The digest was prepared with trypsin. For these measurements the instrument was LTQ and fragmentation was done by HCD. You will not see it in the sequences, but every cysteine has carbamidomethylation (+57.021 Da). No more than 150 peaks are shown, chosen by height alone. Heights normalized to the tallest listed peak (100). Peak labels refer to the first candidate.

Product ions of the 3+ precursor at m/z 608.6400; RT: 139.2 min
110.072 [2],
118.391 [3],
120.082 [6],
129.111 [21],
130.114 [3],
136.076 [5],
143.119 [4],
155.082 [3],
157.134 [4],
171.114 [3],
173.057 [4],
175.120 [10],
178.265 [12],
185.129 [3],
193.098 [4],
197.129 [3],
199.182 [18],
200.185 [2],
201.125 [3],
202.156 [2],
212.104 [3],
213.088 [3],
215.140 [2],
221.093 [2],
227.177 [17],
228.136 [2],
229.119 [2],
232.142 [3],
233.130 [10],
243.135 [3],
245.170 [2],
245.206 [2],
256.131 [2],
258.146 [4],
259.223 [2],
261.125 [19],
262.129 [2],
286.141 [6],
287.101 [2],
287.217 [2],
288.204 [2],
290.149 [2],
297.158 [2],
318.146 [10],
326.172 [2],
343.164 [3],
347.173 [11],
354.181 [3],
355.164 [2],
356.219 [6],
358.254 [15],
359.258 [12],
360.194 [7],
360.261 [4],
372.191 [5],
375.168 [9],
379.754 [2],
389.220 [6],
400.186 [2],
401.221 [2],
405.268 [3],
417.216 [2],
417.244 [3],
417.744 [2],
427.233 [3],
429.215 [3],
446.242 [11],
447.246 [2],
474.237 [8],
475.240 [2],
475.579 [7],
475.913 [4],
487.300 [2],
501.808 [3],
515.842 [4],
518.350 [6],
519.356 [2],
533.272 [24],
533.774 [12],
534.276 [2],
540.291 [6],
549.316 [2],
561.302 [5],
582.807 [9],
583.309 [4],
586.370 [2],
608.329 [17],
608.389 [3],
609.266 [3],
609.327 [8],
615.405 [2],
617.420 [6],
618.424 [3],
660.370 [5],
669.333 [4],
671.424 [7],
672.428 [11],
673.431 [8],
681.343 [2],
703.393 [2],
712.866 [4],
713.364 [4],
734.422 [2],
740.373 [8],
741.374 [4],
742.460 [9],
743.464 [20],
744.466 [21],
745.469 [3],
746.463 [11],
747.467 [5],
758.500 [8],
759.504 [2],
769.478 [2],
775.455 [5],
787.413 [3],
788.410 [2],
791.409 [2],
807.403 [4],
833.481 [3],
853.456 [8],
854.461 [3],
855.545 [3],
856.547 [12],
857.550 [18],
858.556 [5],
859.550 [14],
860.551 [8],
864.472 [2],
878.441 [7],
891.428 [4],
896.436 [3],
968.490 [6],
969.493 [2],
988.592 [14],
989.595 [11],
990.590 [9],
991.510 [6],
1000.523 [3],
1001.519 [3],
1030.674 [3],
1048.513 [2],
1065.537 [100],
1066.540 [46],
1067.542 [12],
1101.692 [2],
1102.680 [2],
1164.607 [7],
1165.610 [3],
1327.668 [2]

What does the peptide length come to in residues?
It has 17 residues.

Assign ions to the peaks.
175.120 (y1+ +R) | 290.149 (y2+ +D) | 540.291 (y4+ +HI) | 669.333 (y5+ +E) | 740.373 (y6+ +A) | 853.456 (y7+ +I) | 427.233 (y7++) | 968.490 (y8+ +D) | 1065.537 (y9+ +P) | 533.272 (y9++) | 1164.607 (y10+ +V) | 582.807 (y10++) | 1327.668 (y11+ +Y) | 712.866 (y12++ +P) | 173.057 (b2+ +DG) | 286.141 (b3+ +L) | 343.164 (b4+ +G) | 400.186 (b5+ +G) | 1048.513 (y9-NH3+) | 258.146 (a3+) | 372.191 (a5+) | 212.104 (int GGP) | 228.136 (int GLG) | 318.146 (int GPY) | 326.172 (int PDI) | 360.194 (int PYV) | 375.168 (int GGPY) | 417.216 (int GPYV) | 110.072 (imm(H)) | 136.076 (imm(Y)) | 533.774 (y9++ isotope) | 534.276 (y9++ 2nd isotope) | 583.309 (y10++ isotope) | 713.364 (y12++ isotope) | 741.374 (y6+ isotope) | 854.461 (y7+ isotope) | 969.493 (y8+ isotope) | 1066.540 (y9+ isotope) | 1067.542 (y9+ 2nd isotope) | 1165.610 (y10+ isotope)

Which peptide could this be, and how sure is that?
DGLGGPYVPDIAEHIDR
Posterior probability: 99%

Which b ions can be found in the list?
b2, b3, b4 and b5.

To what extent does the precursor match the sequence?
The expected m/z is 608.6356, making the error +7.2 ppm.

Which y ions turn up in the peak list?
y1, y2, y4, y5, y6, y7, y8, y9, y10, y11 and y12.